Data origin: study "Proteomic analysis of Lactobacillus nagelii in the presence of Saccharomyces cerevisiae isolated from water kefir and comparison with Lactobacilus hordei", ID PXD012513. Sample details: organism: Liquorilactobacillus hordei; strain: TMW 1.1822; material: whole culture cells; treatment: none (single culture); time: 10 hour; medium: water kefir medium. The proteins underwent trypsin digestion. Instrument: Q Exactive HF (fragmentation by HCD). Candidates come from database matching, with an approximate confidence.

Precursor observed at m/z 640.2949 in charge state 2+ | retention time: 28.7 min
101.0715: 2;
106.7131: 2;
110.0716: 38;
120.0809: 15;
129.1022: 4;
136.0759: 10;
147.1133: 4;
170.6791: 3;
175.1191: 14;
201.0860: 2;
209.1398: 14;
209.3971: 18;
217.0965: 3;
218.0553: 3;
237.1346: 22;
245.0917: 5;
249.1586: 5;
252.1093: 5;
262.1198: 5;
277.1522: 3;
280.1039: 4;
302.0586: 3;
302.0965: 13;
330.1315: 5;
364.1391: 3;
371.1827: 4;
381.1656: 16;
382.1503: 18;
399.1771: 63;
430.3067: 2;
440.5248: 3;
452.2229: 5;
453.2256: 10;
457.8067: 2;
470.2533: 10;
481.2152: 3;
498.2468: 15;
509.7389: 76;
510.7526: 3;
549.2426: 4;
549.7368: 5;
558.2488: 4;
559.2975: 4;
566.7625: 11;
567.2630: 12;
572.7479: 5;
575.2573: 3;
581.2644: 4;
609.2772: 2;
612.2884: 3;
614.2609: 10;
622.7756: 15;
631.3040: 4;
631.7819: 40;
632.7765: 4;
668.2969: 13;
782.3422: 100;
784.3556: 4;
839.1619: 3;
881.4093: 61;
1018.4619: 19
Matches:
1) FNHVNSENYR: 99%
Mods: none | Elemental formula: C55H78N18O18 | Error: +0.9 ppm | From protein: Alpha/beta hydrolase fold-3 domain-containing protein (BSQ49_08000, A0A3Q8CZH3) | Protein's organism: Liquorilactobacillus hordei
Fragment assignments:
101.0715: 2 ?;
106.7131: 2 ?;
110.0716: 38 imm(H);
120.0809: 15 imm(F);
129.1022: 4 ?;
136.0759: 10 imm(Y);
147.1133: 4 ?;
170.6791: 3 ?;
175.1191: 14 y1;
201.0860: 2 ?;
209.1398: 14 internal HV-CO;
209.3971: 18 ?;
217.0965: 3 ?;
218.0553: 3 ?;
237.1346: 22 internal HV;
245.0917: 5 b2-NH3;
249.1586: 5 ?;
252.1093: 5 internal NH;
262.1198: 5 b2;
277.1522: 3 ?;
280.1039: 4 ?;
302.0586: 3 ?;
302.0965: 13 ?;
330.1315: 5 ?;
364.1391: 3 ?;
371.1827: 4 a3;
381.1656: 16 b3-H2O;
382.1503: 18 b3-NH3;
399.1771: 63 b3;
430.3067: 2 ?;
440.5248: 3 ?;
452.2229: 5 y3;
453.2256: 10 ?;
457.8067: 2 ?;
470.2533: 10 a4;
481.2152: 3 b4-NH3;
498.2468: 15 b4;
509.7389: 76 y8^2;
510.7526: 3 ?;
549.2426: 4 ?;
549.7368: 5 ?;
558.2488: 4 y9-NH3^2;
559.2975: 4 ?;
566.7625: 11 y9^2;
567.2630: 12 y9^2 iso1;
572.7479: 5 ?;
575.2573: 3 ?;
581.2644: 4 y4;
609.2772: 2 ?;
612.2884: 3 b5;
614.2609: 10 ?;
622.7756: 15 ?;
631.3040: 4 ?;
631.7819: 40 p-NH3^2;
632.7765: 4 ?;
668.2969: 13 y5;
782.3422: 100 y6;
784.3556: 4 ?;
839.1619: 3 ?;
881.4093: 61 y7;
1018.4619: 19 y8